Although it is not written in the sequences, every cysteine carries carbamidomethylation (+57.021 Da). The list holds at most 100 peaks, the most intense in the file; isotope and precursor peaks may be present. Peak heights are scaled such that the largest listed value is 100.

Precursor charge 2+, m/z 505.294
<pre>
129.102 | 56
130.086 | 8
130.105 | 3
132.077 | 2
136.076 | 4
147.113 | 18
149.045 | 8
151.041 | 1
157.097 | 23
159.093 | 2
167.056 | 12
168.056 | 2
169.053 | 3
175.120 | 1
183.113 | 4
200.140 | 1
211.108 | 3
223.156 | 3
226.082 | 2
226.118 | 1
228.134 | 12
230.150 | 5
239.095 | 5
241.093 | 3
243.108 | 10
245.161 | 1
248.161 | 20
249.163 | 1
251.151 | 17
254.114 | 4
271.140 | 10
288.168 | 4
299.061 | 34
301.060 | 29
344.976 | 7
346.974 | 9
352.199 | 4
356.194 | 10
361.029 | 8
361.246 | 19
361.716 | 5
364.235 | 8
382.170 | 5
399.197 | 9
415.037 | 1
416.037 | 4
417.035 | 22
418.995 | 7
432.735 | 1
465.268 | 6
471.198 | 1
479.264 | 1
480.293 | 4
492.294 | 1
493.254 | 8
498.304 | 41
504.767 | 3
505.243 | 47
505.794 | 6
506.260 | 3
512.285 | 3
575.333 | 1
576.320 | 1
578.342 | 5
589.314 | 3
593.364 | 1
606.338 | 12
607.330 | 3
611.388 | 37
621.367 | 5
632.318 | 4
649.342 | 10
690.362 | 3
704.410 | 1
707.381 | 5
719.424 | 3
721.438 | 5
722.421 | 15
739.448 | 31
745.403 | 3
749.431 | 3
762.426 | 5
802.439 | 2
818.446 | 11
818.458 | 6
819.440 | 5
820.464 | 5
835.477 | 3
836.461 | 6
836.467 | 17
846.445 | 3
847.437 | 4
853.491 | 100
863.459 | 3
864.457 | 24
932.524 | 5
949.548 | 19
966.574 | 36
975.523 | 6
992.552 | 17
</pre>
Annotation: 853.49 = y7, 129.10 = a1, 498.30 = y4, 611.39 = y5, 739.45 = y6, 157.10 = b1, 248.16 = y2, 361.25 = y3, 147.11 = y1, 251.15 = int. LH, 722.42 = y6-NH3, 356.19 = int. NQL, 649.34 = b5, 243.11 = int. NQ, 271.14 = b2, 399.20 = b3, 130.09 = y1-NH3, 364.24 = int. LHL, 493.25 = int. NQLH, 836.46 = y7-NH3, 762.43 = b6, 361.72 = y6-NH3^2, 382.17 = b3-NH3, 230.15 = y2-H2O, 721.44 = y6-H2O, 352.20 = int. HLT, 254.11 = b2-NH3, 632.32 = b5-NH3, 480.29 = y4-H2O, 835.48 = y7-H2O, 223.16 = int. LH-CO, 130.11 = a1 iso1, 512.29 = b4, 745.40 = b6-NH3, 846.45 = b7-NH3, 492.29 = int. QLHL, 249.16 = y2 iso1
Best candidate: [+43.0058]-LNQLHLTK (80%)
Observed mass: 1008.573 Da

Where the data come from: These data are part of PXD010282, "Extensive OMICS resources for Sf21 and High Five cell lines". Species listed for the study: Spodoptera frugiperda and Trichoplusia ni. Protease used: trypsin. Fragment m/z values are singly charged equivalents where a charge could be assigned, and as recorded otherwise.